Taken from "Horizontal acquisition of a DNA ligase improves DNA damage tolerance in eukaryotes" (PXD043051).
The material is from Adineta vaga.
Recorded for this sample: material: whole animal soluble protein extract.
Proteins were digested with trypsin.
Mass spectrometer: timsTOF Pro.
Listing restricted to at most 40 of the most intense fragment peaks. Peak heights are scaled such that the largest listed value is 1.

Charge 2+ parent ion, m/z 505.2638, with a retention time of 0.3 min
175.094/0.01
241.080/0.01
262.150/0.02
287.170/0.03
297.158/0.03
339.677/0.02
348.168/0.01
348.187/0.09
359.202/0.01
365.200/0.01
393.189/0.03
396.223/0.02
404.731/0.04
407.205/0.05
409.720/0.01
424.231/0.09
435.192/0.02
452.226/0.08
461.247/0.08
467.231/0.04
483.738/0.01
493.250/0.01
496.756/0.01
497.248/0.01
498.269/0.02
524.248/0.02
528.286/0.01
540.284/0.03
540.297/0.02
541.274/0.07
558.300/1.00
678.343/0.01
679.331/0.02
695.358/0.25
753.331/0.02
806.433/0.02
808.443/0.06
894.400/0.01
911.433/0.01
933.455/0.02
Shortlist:
#1 SNLHPAQSR (99%)
Formula: C41H68N16O14
Mass error: +2.9 ppm
Matched intensity: 78%
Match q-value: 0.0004
Neutral mass: 1008.513 Da
Fragment assignments: 262.15 -> y2, 461.25 -> y4, 558.30 -> y5, 695.36 -> y6, 348.19 -> y6 2+, 808.44 -> y7, 452.23 -> b4, 540.28 -> y5-H2O, 541.27 -> y5-NH3, 297.16 -> b3-H2O, 287.17 -> a3, 424.23 -> a4